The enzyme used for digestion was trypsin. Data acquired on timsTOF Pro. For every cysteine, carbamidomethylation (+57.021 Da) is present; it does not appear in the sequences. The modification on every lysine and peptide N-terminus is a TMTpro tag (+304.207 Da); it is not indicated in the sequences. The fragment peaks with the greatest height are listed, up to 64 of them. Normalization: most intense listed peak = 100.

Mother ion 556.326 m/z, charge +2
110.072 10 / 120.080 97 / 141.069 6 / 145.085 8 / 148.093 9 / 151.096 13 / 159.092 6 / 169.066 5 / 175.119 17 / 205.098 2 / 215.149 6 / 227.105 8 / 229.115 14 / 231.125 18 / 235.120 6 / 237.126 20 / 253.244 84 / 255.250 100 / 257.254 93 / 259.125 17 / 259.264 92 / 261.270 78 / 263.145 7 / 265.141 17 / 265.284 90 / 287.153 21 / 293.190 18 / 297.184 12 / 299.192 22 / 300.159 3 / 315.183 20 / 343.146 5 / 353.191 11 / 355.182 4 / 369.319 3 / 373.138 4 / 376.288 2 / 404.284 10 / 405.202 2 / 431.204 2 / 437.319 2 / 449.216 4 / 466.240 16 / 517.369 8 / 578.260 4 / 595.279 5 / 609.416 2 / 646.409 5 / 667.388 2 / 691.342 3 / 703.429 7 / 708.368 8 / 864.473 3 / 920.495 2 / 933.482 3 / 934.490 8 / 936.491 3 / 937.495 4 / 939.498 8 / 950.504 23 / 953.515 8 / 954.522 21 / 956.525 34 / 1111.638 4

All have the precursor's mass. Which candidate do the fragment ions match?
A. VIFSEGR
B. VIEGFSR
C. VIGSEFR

The peptide is VIEGFSR (B). Per candidate, the matched b and y ions number 5 for A, 8 for B and 5 for C.

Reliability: near certain, 98%
Fragment matches: 175.119 is y1 | 466.240 is y4 | 595.279 is y5 | 708.368 is y6 | 404.284 is b1 | 517.369 is b2 | 646.409 is b3 | 703.429 is b4 | 449.216 is y4-NH3 | 578.260 is y5-NH3 | 691.342 is y6-NH3 | 376.288 is a1 | 1111.638 is prec | 120.080 is imm F